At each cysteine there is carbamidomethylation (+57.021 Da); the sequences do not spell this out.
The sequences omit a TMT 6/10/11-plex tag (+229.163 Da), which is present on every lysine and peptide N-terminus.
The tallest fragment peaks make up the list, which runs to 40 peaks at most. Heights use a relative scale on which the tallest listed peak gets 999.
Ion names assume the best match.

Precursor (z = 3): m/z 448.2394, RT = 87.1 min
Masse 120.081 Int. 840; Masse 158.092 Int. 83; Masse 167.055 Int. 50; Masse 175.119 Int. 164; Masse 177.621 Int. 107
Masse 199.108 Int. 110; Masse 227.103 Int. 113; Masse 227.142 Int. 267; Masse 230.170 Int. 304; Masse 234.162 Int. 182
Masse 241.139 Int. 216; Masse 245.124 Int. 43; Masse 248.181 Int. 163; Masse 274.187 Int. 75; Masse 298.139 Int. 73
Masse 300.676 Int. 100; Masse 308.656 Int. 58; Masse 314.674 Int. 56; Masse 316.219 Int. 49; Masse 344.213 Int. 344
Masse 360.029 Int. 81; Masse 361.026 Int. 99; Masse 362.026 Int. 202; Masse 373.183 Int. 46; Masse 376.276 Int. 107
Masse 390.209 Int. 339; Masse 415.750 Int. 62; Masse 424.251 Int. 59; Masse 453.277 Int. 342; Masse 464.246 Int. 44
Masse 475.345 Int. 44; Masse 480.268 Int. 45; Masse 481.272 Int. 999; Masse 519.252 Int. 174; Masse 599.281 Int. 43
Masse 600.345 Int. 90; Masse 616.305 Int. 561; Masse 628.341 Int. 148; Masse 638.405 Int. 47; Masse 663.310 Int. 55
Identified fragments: y1 175.119; y4 390.209; y5 519.252; y6 616.305; y6^2+ 308.656; b1 344.213; b2 481.272; b2^2+ 241.139; b3 628.341; b3^2+ 314.674; y1-17 158.092; y2-17 245.124; y4-17 373.183; y6-17 599.281; b2-17 464.246; a1 316.219; a2 453.277; a3 600.345; internal PE-28 199.108; internal PE 227.103; internal PEA 298.139; imm F 120.081; cleaved tag 230.170
Interpretation: NHFVPEAGSR (99%)
Monoisotopic mass: 1341.6992 Da
Share of listed intensity explained: 75%
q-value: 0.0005
Source protein: Collagen alpha-3(VI) chain (COL6A3, P12111)
Taxon: Homo sapiens
Observed mass: 1341.696 Da
Peptide ends: one end was not made by the enzyme

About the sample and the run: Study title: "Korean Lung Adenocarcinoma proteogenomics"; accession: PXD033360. Sample source (organism): Homo sapiens. Enzyme used for proteolysis: trypsin. The mass spectrometer used was Q Exactive, with HCD as the fragmentation method.